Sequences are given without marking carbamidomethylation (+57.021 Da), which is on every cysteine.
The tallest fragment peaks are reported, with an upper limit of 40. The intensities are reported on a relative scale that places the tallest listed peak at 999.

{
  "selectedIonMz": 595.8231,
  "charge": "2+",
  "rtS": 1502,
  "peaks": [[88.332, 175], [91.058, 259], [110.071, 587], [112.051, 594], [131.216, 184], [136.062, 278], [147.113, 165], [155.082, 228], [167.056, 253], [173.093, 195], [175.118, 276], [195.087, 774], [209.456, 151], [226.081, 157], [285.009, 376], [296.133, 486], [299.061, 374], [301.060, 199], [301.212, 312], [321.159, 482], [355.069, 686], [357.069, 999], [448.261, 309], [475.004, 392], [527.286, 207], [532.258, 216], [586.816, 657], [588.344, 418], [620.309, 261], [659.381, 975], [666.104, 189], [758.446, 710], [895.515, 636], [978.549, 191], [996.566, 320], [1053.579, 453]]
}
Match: HGTHVAGTIAAR (0.99)
PTMs: none; Calculated mass: 1189.6316 Da; Precursor error: +0.0 ppm; Share of listed intensity explained: 51%; Cleavages seen: 7 of 11; Protein match: Subtilase family protein (PBR_1378, D8DSX6); Species: Segatella baroniae; Observed mass: 1189.632 Da
Fragment annotation:
m/z 659.381: y7
m/z 195.087: b2
m/z 758.446: y8
m/z 586.816: p-H2O^2
m/z 895.515: y9
m/z 110.071: Imm-H
m/z 296.133: b3
m/z 1053.579: y11
m/z 588.344: y6
m/z 996.566: y10
m/z 448.261: y9^2
m/z 175.118: y1
m/z 532.258: b5
m/z 527.286: y11^2
m/z 978.549: y10-H2O

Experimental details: The sample analysed here came from Segatella baroniae B14. The sample: strain: B14; material: cells; medium: M2-B. Peptides were generated by digestion with trypsin. Instrument: Q Exactive HF (fragmentation by HCD).